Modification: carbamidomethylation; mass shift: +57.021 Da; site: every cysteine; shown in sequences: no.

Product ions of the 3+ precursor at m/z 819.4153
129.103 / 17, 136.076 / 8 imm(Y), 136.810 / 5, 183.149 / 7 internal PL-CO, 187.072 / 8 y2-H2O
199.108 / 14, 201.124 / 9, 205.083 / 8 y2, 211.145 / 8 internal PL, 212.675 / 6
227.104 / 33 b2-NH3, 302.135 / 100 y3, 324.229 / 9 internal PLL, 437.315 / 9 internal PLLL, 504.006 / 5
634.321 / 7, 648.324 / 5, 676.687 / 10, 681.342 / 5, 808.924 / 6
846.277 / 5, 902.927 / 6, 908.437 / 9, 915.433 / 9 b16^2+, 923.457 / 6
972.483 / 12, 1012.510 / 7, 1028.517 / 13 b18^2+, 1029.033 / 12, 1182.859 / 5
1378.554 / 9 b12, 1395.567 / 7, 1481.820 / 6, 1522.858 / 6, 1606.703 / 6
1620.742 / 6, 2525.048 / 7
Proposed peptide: DKCDAGYHASCLKPLLLLVPEG
Estimated confidence: low

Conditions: The specimen is from Trichoplusia ni. Experimental condition: strain: High Five cells; material: purified recombinant human UBR4/KCMF1/CALM1 complex with copurified insect proteins; extract: HisTrap affinity and size-exclusion purification. Protein digestion was performed with Asp-N. For these measurements the instrument was Orbitrap Exploris 480 and fragmentation was done by HCD.